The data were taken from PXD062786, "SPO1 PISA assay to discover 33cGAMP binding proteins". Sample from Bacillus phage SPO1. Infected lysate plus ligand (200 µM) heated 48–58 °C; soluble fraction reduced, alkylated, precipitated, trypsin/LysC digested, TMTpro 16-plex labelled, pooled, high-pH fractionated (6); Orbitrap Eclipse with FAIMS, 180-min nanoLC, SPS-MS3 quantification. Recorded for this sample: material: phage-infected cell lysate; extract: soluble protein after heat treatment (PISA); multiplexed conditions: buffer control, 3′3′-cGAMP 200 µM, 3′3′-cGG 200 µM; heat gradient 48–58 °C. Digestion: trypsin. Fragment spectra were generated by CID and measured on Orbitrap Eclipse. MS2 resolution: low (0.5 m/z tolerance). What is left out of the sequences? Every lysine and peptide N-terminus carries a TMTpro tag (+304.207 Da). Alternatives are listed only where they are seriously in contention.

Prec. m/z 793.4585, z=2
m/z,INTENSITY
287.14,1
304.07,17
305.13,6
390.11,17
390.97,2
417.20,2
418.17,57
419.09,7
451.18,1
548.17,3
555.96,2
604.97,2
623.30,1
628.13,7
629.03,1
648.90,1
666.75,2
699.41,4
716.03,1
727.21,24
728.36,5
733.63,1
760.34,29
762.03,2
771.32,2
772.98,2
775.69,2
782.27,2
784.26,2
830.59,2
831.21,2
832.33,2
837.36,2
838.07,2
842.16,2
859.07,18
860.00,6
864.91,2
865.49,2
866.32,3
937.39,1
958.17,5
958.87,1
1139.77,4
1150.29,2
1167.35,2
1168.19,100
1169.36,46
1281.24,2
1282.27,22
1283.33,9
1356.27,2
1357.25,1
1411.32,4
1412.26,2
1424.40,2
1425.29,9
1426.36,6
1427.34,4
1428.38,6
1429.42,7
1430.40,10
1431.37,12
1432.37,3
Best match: LPLVPLTEDER (confidence 0.99)
PTMs: only the fixed ones | Elemental formula: C65[13C]7H121N15[15N]2O22 | Calculated mass: 1584.9048 Da | Error: -1.5 ppm | Matched intensity: 69% | Residues the ladder does not order: P2-L3, P5-T7, E8-D9
Ion assignments:
1168.19,y(10)+
418.17,b(1)+
1169.36,y(10)+ iso1
727.21,b(4)+
1282.27,b(9)+
859.07,y(7)+
390.11,a(1)+
304.07,y(2)+
1283.33,b(9)+ iso1
628.13,b(3)+
860.00,y(7)+ iso1
728.36,b(4)+ iso1
958.17,y(8)+
699.41,a(4)+
1411.32,b(10)+
548.17,y(4)+
842.16,y(7)-NH3+
1412.26,b(10)+ iso1
629.03,b(3)+ iso1